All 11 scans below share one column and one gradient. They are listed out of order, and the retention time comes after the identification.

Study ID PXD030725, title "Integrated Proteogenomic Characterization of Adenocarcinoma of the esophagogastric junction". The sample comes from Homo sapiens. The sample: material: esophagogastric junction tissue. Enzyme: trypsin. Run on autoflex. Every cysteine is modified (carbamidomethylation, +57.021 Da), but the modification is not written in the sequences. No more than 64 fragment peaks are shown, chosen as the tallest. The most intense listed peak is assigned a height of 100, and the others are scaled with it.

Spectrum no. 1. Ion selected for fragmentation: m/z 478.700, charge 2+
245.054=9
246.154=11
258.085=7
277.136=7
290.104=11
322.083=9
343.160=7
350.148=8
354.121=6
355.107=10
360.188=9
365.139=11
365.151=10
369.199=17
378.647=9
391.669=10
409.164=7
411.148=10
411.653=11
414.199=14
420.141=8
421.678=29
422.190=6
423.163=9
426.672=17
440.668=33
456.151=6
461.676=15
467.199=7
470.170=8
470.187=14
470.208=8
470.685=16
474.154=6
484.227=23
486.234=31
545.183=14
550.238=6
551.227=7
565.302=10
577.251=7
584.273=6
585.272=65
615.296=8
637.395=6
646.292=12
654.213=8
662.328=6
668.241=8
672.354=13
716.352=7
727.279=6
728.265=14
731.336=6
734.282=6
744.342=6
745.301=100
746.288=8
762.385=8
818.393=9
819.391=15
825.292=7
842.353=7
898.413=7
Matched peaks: {"369.199": "y3", "484.227": "y4", "585.272": "y5", "745.301": "y6", "842.353": "y7", "421.678": "y7++", "467.199": "y4-NH3", "728.265": "y6-NH3", "354.121": "b3-H2O", "355.107": "b3-NH3", "456.151": "b4-NH3", "470.187": "prec-NH3++", "668.241": "int PCTDGH", "470.685": "prec-NH3++ isotope"}
Peptide call: NPCTDGHR
How sure: firm
Lower-ranked matches: none close
Elution time: 4.1 minutes

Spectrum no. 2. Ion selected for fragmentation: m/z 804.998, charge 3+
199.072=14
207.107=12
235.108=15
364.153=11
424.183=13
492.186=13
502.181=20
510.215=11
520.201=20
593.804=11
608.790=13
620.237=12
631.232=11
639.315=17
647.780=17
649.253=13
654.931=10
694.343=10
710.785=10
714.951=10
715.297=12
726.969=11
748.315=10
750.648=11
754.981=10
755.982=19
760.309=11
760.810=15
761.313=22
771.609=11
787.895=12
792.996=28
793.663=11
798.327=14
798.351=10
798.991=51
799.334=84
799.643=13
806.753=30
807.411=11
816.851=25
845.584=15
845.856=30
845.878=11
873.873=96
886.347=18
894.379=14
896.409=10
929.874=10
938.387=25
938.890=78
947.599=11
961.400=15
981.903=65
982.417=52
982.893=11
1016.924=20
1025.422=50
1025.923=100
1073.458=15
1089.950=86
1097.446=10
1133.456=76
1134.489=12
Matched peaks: {"492.186": "y4", "886.347": "y7", "760.309": "y12++", "816.851": "y13++", "873.873": "y15++", "938.387": "y16++", "981.903": "y17++", "1025.422": "y18++", "1089.950": "y19++", "726.969": "y19+++", "1133.456": "y20++", "235.108": "b2", "364.153": "b3", "894.379": "b9", "961.400": "b17++", "929.874": "y16-NH3++", "1016.924": "y18-NH3++", "520.201": "b5-H2O", "649.253": "b6-H2O", "798.991": "prec-H2O+++", "799.334": "prec-NH3+++", "760.810": "y12++ isotope", "761.313": "y12++ 2nd isotope", "1025.923": "y18++ isotope"}
Peptide call: FSESSEGGITCSWVEHQDDDK
How sure: firm
Lower-ranked matches: none close
Elution time: 38.2 minutes

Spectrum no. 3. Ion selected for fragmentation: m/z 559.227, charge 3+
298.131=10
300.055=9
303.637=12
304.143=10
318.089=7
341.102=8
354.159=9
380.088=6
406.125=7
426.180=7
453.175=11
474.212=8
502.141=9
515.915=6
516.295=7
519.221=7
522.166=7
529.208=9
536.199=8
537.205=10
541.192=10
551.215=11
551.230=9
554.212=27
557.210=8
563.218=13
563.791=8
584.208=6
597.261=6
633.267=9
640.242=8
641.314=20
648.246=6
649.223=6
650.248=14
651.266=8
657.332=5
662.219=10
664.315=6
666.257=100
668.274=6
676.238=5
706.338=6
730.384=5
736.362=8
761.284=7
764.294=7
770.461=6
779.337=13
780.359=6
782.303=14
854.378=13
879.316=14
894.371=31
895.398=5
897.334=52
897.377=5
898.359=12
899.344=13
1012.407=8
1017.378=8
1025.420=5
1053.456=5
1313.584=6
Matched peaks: {"551.230": "y5", "666.257": "y6", "779.337": "y7", "894.371": "y8", "1025.420": "y9", "453.175": "b4", "554.212": "b5", "651.266": "b6", "782.303": "b7", "897.334": "b8", "648.246": "y6-H2O", "649.223": "y6-NH3", "668.274": "y12-NH3++", "536.199": "b5-H2O", "633.267": "b6-H2O", "764.294": "b7-H2O", "879.316": "b8-H2O", "318.089": "int DSD"}
Peptide call: EGHETPMDIDSDDSK
How sure: firm
Lower-ranked matches: none close
Elution time: 17.2 minutes

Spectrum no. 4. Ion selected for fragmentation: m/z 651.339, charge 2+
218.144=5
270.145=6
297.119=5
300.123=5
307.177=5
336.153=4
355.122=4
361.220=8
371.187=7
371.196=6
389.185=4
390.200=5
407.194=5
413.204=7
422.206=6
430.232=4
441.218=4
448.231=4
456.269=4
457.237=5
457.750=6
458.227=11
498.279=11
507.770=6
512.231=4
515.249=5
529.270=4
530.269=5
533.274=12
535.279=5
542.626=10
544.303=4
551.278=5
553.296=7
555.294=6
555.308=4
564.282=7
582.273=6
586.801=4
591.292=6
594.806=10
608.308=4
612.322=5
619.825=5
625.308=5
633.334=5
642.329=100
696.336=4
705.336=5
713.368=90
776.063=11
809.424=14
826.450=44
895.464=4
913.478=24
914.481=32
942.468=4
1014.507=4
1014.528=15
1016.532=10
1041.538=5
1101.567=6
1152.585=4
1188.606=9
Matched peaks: {"361.220": "y3", "498.279": "y4", "555.294": "y5", "642.329": "y6", "713.368": "y7", "826.450": "y8", "913.478": "y9", "457.237": "y9++", "1014.528": "y10", "507.770": "y10++", "1101.567": "y11", "551.278": "y11++", "1188.606": "y12", "594.806": "y12++", "564.282": "b12++", "625.308": "y6-NH3", "696.336": "y7-NH3", "809.424": "y8-NH3", "895.464": "y9-H2O", "270.145": "b3-H2O", "371.196": "b4-H2O", "458.227": "b5-H2O"}
Peptide call: LSSTSLASGHSVR
How sure: firm
Lower-ranked matches: none close
Elution time: 13.2 minutes

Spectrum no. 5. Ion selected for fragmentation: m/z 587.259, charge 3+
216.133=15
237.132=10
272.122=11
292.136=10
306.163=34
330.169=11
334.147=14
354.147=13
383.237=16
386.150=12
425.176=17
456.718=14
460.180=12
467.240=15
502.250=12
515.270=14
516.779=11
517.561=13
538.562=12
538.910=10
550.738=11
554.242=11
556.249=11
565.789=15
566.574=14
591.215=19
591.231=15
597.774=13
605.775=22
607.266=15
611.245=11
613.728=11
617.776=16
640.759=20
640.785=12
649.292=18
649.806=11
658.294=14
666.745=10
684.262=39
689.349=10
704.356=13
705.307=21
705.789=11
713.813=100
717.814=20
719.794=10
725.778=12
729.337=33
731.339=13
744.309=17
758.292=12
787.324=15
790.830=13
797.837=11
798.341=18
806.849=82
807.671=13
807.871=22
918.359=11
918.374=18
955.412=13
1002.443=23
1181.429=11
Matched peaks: {"383.237": "y3", "658.294": "y5", "729.337": "y6", "1002.443": "y8", "605.775": "y10++", "649.292": "y11++", "713.813": "y12++", "806.849": "y13++", "918.359": "b7", "640.785": "y11-NH3++", "705.307": "y12-NH3++", "797.837": "y13-H2O++", "798.341": "b13-H2O++", "306.163": "a2", "425.176": "int ESHA"}
Peptide call: FWESHACLACDHVK
How sure: firm
Lower-ranked matches: none close
Elution time: 25.2 minutes

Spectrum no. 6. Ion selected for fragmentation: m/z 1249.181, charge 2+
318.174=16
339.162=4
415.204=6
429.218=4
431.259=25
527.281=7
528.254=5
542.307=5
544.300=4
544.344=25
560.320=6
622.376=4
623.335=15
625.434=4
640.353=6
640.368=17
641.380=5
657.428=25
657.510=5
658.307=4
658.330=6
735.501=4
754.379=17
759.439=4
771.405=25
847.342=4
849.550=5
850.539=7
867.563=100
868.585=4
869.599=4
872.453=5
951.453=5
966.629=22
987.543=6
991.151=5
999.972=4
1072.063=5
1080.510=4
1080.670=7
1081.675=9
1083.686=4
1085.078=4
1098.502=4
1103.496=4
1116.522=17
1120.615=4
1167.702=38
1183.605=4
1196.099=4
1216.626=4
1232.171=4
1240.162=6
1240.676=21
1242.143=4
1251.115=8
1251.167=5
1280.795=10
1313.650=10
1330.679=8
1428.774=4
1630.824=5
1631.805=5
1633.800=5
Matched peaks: {"318.174": "y3", "431.259": "y4", "544.344": "y5", "657.428": "y6", "867.563": "y8", "966.629": "y9", "1080.670": "y10", "1167.702": "y11", "1280.795": "y12", "527.281": "b5", "640.368": "b6", "771.405": "b7", "872.453": "b8", "1116.522": "b10", "1330.679": "b12", "1630.824": "b15", "850.539": "y8-NH3", "623.335": "b6-NH3", "754.379": "b7-NH3", "1098.502": "b10-H2O", "1313.650": "b12-NH3", "1240.162": "prec-H2O++", "1240.676": "prec-NH3++", "1081.675": "y10 isotope"}
Peptide call: VELNALMTDETISNVPILILGNK
How sure: firm
Lower-ranked matches: none close
Elution time: 85.4 minutes

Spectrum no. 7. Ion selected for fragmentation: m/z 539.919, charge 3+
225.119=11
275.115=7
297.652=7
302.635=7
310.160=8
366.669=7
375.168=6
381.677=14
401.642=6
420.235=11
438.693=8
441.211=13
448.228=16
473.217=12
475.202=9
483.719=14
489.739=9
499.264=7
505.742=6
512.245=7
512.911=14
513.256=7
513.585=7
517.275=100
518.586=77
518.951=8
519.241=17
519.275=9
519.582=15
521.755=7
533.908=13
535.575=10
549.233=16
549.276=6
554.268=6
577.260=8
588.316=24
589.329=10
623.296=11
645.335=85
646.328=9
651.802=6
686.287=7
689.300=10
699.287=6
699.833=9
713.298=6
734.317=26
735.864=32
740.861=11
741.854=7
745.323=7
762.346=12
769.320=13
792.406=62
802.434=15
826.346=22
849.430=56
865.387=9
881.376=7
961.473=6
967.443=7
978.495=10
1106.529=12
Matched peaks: {"420.235": "y3", "517.275": "y4", "588.316": "y5", "645.335": "y6", "792.406": "y7", "849.430": "y8", "1106.529": "y10", "735.864": "y14++", "375.168": "b4", "769.320": "b7", "826.346": "b8", "448.228": "b5-CH4SO", "762.346": "b8-CH4SO", "518.586": "prec-CH4SO+++"}
Peptide call: M[Oxidation]GLGHEQGFGAPCLK
How sure: firm
Lower-ranked matches: none close
Elution time: 31.4 minutes

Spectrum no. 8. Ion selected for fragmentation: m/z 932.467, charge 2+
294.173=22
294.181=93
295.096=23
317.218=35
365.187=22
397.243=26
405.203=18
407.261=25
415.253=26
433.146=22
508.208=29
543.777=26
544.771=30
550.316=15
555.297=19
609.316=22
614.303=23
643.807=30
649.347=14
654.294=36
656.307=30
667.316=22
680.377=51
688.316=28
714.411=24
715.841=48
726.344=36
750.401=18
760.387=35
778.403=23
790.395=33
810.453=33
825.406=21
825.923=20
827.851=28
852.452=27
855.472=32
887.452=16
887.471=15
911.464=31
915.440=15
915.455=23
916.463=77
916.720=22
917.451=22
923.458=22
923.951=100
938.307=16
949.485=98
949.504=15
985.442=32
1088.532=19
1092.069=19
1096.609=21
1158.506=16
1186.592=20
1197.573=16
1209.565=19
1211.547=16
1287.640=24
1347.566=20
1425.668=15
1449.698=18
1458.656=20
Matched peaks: {"294.181": "y2", "407.261": "y3", "680.377": "y5", "949.485": "y8", "543.777": "y9++", "643.807": "y11++", "1449.698": "y12", "825.406": "y14++", "415.253": "b4", "649.347": "b6", "778.403": "b7", "915.455": "b8", "1197.573": "y10-H2O", "397.243": "b4-H2O", "760.387": "b7-H2O", "750.401": "a7", "923.458": "prec-H2O++", "923.951": "prec-NH3++", "656.307": "int PGDCLI"}
Peptide call: LTSLYAEHPGDCLIFK
How sure: firm
Lower-ranked matches: none close
Elution time: 54.6 minutes

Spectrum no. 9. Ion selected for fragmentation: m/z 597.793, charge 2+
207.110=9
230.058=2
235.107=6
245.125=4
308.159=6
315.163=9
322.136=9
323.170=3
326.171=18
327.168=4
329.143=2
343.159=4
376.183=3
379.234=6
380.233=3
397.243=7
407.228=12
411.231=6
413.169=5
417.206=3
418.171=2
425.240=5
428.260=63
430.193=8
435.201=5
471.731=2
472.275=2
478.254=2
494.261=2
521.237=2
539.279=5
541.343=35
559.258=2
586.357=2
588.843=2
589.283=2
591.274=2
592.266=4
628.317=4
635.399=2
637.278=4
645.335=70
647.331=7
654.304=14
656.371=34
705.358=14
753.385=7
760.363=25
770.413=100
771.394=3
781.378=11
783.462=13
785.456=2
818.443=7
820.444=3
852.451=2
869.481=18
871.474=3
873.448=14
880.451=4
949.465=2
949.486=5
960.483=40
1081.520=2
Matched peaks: {"435.201": "y3", "645.335": "y5", "323.170": "y5++", "760.363": "y6", "873.448": "y7", "960.483": "y8", "235.107": "b2", "322.136": "b3", "418.171": "y3-NH3", "628.317": "y5-NH3", "471.731": "y8-H2O++", "417.206": "b4-H2O", "207.110": "a2", "589.283": "prec-NH3++", "326.171": "int LDP"}
Peptide call: SFSLDPLMER
How sure: firm
Lower-ranked matches: none close
Elution time: 62.5 minutes

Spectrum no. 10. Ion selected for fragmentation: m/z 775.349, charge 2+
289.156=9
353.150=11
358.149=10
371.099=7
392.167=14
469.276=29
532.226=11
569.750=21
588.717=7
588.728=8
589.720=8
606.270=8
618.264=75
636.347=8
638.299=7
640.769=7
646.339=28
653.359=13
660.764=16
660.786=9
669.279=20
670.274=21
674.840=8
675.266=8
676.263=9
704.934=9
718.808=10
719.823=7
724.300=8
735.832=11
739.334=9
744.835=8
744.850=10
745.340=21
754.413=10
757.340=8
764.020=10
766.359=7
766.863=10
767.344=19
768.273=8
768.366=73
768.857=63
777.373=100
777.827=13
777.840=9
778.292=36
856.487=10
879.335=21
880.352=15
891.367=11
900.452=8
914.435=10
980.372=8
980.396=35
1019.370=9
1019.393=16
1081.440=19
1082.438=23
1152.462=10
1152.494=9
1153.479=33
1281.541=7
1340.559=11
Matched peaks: {"392.167": "y3", "618.264": "y5", "778.292": "y6", "879.335": "y7", "980.396": "y8", "1081.440": "y9", "1152.462": "y10", "640.769": "y11++", "669.279": "y12++", "718.808": "y13++", "469.276": "b5", "532.226": "y9-H2O++", "660.764": "y12-NH3++", "653.359": "b7-H2O", "754.413": "b8-H2O", "914.435": "b9-H2O", "766.359": "prec-H2O++", "766.863": "prec-H2O++ isotope", "1082.438": "y9 isotope"}
Peptide call: LVGQATTTCPEGCR
How sure: firm
Lower-ranked matches: none close
Elution time: 14.6 minutes

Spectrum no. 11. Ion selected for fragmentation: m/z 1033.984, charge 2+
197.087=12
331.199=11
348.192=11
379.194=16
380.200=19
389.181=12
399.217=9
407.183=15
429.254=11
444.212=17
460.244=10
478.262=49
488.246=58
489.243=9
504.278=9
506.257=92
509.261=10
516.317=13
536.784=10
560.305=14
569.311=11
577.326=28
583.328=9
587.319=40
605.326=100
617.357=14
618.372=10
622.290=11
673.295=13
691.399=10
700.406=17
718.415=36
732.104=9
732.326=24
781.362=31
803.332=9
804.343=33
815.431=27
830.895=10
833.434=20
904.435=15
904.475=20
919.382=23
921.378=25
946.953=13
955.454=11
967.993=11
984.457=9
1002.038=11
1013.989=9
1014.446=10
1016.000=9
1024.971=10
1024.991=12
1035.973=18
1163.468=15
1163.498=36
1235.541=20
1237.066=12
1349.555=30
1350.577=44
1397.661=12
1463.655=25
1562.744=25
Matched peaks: {"673.295": "y5", "804.343": "y6", "919.382": "y7", "1163.498": "y9", "1349.555": "y11", "781.362": "y13++", "830.895": "y14++", "904.435": "y15++", "506.257": "b5", "605.326": "b6", "718.415": "b7", "833.434": "b8", "904.475": "b9", "1014.446": "y8-H2O", "389.181": "b4-H2O", "488.246": "b5-H2O", "587.319": "b6-H2O", "700.406": "b7-H2O", "815.431": "b8-H2O", "478.262": "a5", "1024.991": "prec-H2O++", "348.192": "int TFV"}
Peptide call: TGTFVVIDAMLDMMHTER
How sure: firm
Lower-ranked matches: none close
Elution time: 84.9 minutes